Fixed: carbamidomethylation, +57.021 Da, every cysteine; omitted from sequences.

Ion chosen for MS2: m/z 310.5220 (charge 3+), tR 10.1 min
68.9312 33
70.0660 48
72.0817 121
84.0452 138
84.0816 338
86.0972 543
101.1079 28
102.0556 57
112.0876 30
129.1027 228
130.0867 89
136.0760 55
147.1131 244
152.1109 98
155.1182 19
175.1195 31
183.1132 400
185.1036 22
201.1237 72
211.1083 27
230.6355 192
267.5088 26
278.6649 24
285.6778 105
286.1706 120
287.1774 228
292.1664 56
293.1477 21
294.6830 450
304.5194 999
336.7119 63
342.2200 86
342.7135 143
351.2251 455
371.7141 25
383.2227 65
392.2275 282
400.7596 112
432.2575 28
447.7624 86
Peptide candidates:
1. EVIRERK (confidence 99%)
Modifications: none | Chemical formula: C39H72N14O12 | Theoretical neutral mass: 928.5454 Da | Matched intensity: 79% | Backbone bonds with an ion: 6 of 6 | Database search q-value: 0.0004 | Protein: Cytochrome b-c1 complex subunit 7 (Uqcrb, Q9D855) | Residues: 97-103 | Taxon: Mus musculus | Order taken from the database: none
Annotation: {"72.0817": "immonium V", "84.0452": "immonium E-18", "84.0816": "immonium K-17", "86.0972": "immonium L/I", "101.1079": "immonium K", "102.0556": "a1", "112.0876": "immonium R-17", "129.1027": "y1-18", "130.0867": "y1-17", "147.1131": "y1", "152.1109": "y2^2", "201.1237": "a2", "211.1083": "b2-18", "267.5088": "y6^3", "285.6778": "y4-18^2", "286.1706": "y4-17^2", "294.6830": "y4^2", "304.5194": "p-18^3", "342.2200": "y5-18^2", "342.7135": "y5-17^2", "351.2251": "y5^2", "383.2227": "b6-18^2", "392.2275": "b6^2", "400.7596": "y6^2", "432.2575": "y3"}

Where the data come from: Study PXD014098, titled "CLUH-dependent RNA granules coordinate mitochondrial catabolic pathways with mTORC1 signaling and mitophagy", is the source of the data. The biological source of the sample is Mus musculus. Digestion of the proteins employed trypsin. How were the spectra acquired? On Q Exactive, using HCD.